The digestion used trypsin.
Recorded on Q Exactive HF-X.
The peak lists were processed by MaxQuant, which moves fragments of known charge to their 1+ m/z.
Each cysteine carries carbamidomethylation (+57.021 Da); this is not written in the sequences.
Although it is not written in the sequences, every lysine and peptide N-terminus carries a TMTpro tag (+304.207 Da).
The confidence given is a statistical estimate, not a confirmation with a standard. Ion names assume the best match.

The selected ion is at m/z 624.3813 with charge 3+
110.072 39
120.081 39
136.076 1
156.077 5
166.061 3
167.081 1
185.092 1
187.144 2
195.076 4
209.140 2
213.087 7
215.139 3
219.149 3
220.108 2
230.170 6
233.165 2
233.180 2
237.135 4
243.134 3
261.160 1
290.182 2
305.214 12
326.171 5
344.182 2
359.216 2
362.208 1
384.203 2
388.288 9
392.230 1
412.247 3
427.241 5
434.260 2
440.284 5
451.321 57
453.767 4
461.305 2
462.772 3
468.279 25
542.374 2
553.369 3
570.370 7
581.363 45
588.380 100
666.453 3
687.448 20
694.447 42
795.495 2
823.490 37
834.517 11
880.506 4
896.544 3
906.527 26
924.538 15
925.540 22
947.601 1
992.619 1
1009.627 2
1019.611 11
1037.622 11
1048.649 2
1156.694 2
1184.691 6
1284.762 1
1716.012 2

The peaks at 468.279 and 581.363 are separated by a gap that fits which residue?
gap=113.084; residue=leucine or isoleucine (L/I); residue mass=113.084

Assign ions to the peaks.
y1 at 451.321 | y2 at 588.380 | y3 at 687.448 | y4 at 834.517 | y5 at 947.601 | y6 at 1048.649 | b1 at 468.279 | b2 at 581.363 | b3 at 694.447 | b4 at 823.490 | b5 at 924.538 | b6 at 1037.622 | b7 at 1184.691 | y2-H2O at 570.370 | b5-H2O at 906.527 | b6-H2O at 1019.611 | a1 at 440.284 | a2 at 553.369 | a3 at 666.453 | a4 at 795.495 | a5 at 896.544 | a6 at 1009.627 | a7 at 1156.694 | internal-TL-CO at 187.144 | internal-VH-CO at 209.140 | internal-TL at 215.139 | internal-LF-CO at 233.165 | internal-VH at 237.135 | internal-LE at 243.134 | internal-LF at 261.160 | internal-LET-H2O at 326.171 | internal-LET at 344.182 | internal-TLF at 362.208 | internal-FVH at 384.203 | Imm-H at 110.072 | Imm-F at 120.081 | Imm-Y at 136.076 | tag ion at 305.214

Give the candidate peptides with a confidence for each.
YLLETLFVHK
Match probability: 0.99

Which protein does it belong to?
Trans-2,3-enoyl-CoA reductase-like (TECRL, Q5HYJ1), residues 197 to 206.

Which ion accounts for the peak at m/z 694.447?
That peak, m/z 694.447, is b3: the first 3 residues (YLL), charge 1+.

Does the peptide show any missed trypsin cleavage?
No site was missed.